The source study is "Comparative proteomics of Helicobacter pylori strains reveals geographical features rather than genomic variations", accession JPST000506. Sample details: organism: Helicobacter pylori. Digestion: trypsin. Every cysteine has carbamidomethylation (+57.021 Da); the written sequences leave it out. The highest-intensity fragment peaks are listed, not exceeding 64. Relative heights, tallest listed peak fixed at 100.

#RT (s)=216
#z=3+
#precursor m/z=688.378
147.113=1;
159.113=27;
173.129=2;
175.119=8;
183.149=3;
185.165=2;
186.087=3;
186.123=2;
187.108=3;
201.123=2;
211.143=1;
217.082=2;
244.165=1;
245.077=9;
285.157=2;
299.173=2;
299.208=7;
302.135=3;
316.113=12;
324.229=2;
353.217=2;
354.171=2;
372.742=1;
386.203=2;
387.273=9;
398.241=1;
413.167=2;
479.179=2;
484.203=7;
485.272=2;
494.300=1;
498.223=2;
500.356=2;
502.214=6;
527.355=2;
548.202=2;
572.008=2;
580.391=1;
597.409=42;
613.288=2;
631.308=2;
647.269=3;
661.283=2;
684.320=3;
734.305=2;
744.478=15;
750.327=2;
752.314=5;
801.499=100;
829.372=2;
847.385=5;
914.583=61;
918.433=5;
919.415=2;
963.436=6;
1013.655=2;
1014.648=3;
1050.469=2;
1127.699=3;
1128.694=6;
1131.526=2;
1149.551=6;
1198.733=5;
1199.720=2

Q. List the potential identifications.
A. SVDEAYSIANVIGFPIIVR, probability 99%

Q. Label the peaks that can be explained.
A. 801.499 (y7), 914.583 (y8), 597.409 (y5), 159.113 (a2), 744.478 (y6), 316.113 (internal-DEA), 387.273 (y3), 245.077 (internal-DE), 175.119 (y1), 299.208 (y5²⁺), 484.203 (b5-H2O), 1149.551 (b11), 502.214 (b5), 847.385 (b8-H2O), 752.314 (b7), 1198.733 (y11), 187.108 (b2), 302.135 (b3), 1127.699 (y10), 647.269 (b6-H2O), 186.087 (internal-AN), 183.149 (internal-PI-CO), 1013.655 (y9), 1131.526 (b11-H2O), 500.356 (y4), 734.305 (b7-H2O), 479.179 (internal-DEAY), 1050.469 (b10), 217.082 (internal-DE-CO), 173.129 (internal-SI-CO), 201.123 (internal-SI), 324.229 (internal-PII), 413.167 (b4-H2O), 299.173 (internal-IAN), 285.157 (internal-ANV), 386.203 (internal-SIAN), 398.241 (internal-IANV), 211.143 (internal-PI), 372.742 (y6²⁺)